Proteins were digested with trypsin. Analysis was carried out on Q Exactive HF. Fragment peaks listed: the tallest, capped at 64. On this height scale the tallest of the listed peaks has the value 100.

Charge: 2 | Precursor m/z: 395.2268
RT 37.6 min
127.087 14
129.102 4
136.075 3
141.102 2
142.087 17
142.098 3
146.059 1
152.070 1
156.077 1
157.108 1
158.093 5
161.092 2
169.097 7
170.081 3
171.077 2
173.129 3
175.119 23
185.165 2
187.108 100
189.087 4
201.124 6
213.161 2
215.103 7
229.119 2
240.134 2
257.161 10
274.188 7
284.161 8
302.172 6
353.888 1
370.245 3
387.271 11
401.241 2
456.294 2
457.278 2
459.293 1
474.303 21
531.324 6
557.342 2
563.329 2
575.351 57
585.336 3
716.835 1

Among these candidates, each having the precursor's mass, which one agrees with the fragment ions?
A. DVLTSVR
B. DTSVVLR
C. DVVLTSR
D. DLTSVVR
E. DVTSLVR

Pick E, DVTSLVR. A count of matched b and y ions gives 4 for A, 2 for B, 3 for C, 3 for D and 6 for E.

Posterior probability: 99%
Fragment assignments:
m/z 157.108: y1-H2O
m/z 158.093: y1-NH3
m/z 161.092: int. TS-CO
m/z 171.077: int. TS-H2O
m/z 173.129: int. VT-CO
m/z 175.119: y1
m/z 185.165: int. LV-CO
m/z 187.108: a2
m/z 189.087: int. TS
m/z 201.124: int. VT
m/z 213.161: int. LV
m/z 215.103: b2
m/z 257.161: y2-NH3
m/z 274.188: y2
m/z 284.161: int. TSL-H2O
m/z 302.172: int. TSL
m/z 370.245: y3-NH3
m/z 387.271: y3
m/z 401.241: int. VTSL
m/z 456.294: y4-H2O
m/z 457.278: y4-NH3
m/z 474.303: y4
m/z 557.342: y5-H2O
m/z 575.351: y5